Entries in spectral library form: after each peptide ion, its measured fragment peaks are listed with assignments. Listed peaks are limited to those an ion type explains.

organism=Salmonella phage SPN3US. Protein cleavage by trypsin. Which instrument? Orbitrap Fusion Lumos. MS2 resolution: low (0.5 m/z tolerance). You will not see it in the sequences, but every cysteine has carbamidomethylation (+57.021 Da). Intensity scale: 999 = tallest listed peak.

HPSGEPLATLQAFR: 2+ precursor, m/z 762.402
[
120.1:64 [imm. F]
175.1:159 [y1]
235.1:999 [b2]
294.1:65 [a3]
322.2:172 [y2 or b3]
508.2:131 [b5]
694.0:77 [y13++]
753.4:303 [precursor-H2O++]
806.5:138 [y7]
1016.5:368 [y9]
1017.4:70 [y9 isotope]
1202.6:233 [y11 or b12]
1289.5:190 [y12]
1386.6:95 [y13]
]
Conf.: very high

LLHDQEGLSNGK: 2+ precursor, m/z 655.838
[
110.0:321 [imm. H]
129.1:96 [y1-H2O]
147.1:66 [y1]
186.1:31 [y2-H2O]
199.2:145 [a2]
204.1:157 [y2]
209.1:36 [b2-H2O]
227.2:33 [b2]
301.2:66 [y3-NH3]
318.1:99 [y3]
364.3:211 [b3]
387.1:22 [y4-H2O]
388.1:77 [y4-NH3]
405.2:139 [y4]
479.2:70 [b4]
518.3:33 [y5]
542.7:999 [y10++]
575.3:123 [y6]
599.2:155 [y11++]
607.3:47 [b5]
647.0:115 [precursor-H2O++]
686.3:20 [y7-H2O]
704.3:71 [y7]
736.3:42 [b6]
793.3:62 [b7]
814.4:21 [y8-H2O]
815.3:82 [y8-NH3]
832.3:106 [y8]
878.5:28 [a8]
906.4:55 [b8]
929.3:25 [y9-H2O]
930.4:49 [y9-NH3]
947.3:296 [y9]
948.3:32 [y9 isotope]
975.5:21 [b9-H2O]
993.4:23 [b9]
1084.4:102 [y10]
1197.5:21 [y11]
]
Conf.: very high

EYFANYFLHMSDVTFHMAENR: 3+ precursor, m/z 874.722
[
110.1:548 [imm. H]
120.1:999 [imm. F]
136.0:559 [imm. Y]
175.2:290 [y1]
265.1:875 [a2]
289.2:306 [y2]
293.1:428 [b2]
379.2:319 [y6++]
401.2:213 [y3-NH3]
489.2:287 [y4]
620.2:365 [y5]
621.3:189 [y5 isotope]
719.4:222 [y12++]
757.2:279 [y6]
]
Conf.: very high